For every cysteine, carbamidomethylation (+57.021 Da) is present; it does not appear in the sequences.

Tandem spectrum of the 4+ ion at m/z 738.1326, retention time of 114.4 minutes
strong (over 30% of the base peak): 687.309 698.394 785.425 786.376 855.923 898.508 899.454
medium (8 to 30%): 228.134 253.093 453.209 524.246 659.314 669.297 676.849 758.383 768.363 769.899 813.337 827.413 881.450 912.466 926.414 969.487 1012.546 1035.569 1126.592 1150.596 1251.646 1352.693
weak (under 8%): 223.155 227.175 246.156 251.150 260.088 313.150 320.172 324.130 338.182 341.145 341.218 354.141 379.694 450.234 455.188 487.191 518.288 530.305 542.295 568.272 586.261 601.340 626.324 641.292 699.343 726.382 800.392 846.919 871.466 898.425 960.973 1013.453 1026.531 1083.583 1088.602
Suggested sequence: SIHDAYVLLNLGDSVTTDHISPAGNIAR
Confidence: 99%
Other possibilities: nothing close
Intensity explained: 91% | Observed mass: 2948.501 Da | Order not fixed by the main ion series: S1-H3, G24-I26, A27-R28
What each peak is:
- y2, 246.156
- y5, 530.305
- y6, 601.340
- y7, 698.394
- y8, 785.425
- y9, 898.508
- y10, 1035.569
- y10(2+), 518.288
- y11, 1150.596
- y12, 1251.646
- y12(2+), 626.324
- y13, 1352.693
- y13(2+), 676.849
- y14(2+), 726.382
- y15(2+), 769.899
- y16(2+), 827.413
- y17(2+), 855.923
- y18(2+), 912.466
- y19(2+), 969.487
- b3, 338.182
- b4, 453.209
- b5, 524.246
- b6, 687.309
- b7, 786.376
- b8, 899.454
- b8(2+), 450.234
- b9, 1012.546
- b10, 1126.592
- y17-18(2+), 846.919
- y19-17(2+), 960.973
- b3-18, 320.172
- b6-18, 669.297
- b7-18, 768.363
- b8-18, 881.450
- a6, 659.314
- a7, 758.383
- a8, 871.466
- IH-28 internal, 223.155
- LL internal, 227.175
- LN internal, 228.134
- IH internal, 251.150
- HD internal, 253.093
- GDS internal, 260.088
- SPAG internal, 313.150
- HDA internal, 324.130
- LLN internal, 341.218
- TDH internal, 354.141
- TTDH internal, 455.188
- HDAY internal, 487.191

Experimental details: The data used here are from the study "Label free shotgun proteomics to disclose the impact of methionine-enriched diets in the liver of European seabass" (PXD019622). Sample origin: Dicentrarchus labrax. Recorded for this sample: material: liver; time: 85 days of feeding. For digestion, trypsin was used. Instrument used: Q Exactive.